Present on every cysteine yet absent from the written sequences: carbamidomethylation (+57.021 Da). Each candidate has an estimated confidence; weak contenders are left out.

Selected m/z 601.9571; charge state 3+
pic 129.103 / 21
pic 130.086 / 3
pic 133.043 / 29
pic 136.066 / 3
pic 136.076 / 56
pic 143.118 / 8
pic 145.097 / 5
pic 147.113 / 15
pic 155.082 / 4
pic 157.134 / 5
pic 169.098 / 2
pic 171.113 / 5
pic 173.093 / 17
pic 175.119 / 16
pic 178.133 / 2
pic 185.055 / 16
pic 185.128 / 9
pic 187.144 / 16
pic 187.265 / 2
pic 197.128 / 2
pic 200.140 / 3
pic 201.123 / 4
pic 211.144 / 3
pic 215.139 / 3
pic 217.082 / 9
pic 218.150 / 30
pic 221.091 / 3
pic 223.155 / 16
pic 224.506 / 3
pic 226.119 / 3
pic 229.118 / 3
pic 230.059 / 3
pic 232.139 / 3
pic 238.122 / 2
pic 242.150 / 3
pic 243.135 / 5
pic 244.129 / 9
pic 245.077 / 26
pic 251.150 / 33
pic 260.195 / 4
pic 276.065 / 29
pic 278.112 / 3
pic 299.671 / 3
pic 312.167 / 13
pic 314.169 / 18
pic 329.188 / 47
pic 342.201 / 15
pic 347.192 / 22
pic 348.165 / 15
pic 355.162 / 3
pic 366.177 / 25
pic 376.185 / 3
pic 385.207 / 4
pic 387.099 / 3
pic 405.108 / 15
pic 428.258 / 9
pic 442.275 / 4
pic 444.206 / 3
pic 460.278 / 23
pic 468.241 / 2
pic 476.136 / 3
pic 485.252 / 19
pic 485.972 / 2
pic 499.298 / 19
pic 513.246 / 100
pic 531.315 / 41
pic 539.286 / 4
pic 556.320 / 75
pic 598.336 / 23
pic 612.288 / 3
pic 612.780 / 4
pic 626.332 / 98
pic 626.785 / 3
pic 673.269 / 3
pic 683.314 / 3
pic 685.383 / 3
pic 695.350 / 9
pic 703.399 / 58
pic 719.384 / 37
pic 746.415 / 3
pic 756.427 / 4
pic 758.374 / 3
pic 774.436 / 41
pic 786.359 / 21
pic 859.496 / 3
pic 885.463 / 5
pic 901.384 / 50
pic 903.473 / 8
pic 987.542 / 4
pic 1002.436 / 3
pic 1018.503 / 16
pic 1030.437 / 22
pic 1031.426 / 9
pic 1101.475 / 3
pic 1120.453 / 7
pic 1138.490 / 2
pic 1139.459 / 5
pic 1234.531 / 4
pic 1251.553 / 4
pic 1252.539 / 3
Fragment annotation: 147.113 (y1 +K), 218.150 (y2 +A), 347.192 (y3 +E), 460.278 (y4 +I), 531.315 (y5 +A), 703.399 (y7 +TA), 774.436 (y8 +A), 903.473 (y9 +E), 1018.503 (y10 +D), 251.150 (b2 +HL), 366.177 (b3 +D), 513.246 (b4 +F), 626.332 (b5 +I), 786.359 (b6 +C), 901.384 (b7 +D), 1030.437 (b8 +E), 1101.475 (b9 +A), 129.103 (y1-H2O), 130.086 (y1-NH3), 200.140 (y2-H2O), 201.123 (y2-NH3), 685.383 (y7-H2O), 756.427 (y8-H2O), 885.463 (y9-H2O), 348.165 (b3-H2O), 223.155 (a2), 485.252 (a4), 598.336 (a5), 1002.436 (a8), 145.097 (internal AT-CO), 155.082 (internal AT-H2O), 157.134 (internal AI-CO), 173.093 (internal AT), 185.128 (internal AI), 215.139 (internal IE-CO), 217.082 (internal DE-CO), 226.119 (internal ATA-H2O), 229.118 (internal LD), 243.135 (internal IE), 244.129 (internal ATA), 245.077 (internal DE), 276.065 (internal CD), 314.169 (internal AIE), 376.185 (internal LDF), 385.207 (internal AAIE), 387.099 (internal CDE-H2O), 405.108 (internal CDE), 133.043 (imm C(cam))
Match: HLDFICDEATAAIEAK - secure
Modified residues: only the fixed ones; Calculated monoisotopic mass: 1802.8509 Da; Matched intensity: 66%; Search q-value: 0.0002; Order not shown by the fragments: H1-L2, T10-A11

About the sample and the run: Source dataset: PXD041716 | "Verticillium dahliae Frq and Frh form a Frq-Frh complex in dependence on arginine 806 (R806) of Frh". The biological source of the sample is Verticillium dahliae JR2. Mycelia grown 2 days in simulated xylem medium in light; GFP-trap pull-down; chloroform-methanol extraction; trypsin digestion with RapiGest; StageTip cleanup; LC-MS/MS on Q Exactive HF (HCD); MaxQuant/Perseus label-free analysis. Sample conditions: strain: JR2; material: mycelium; medium: simulated xylem medium; time: 2 days; extract: GFP pull-down eluate. Peptides were generated by digestion with trypsin. Source instrument: Q Exactive HF. The software merged each recognised isotope cluster into one peak at charge 1.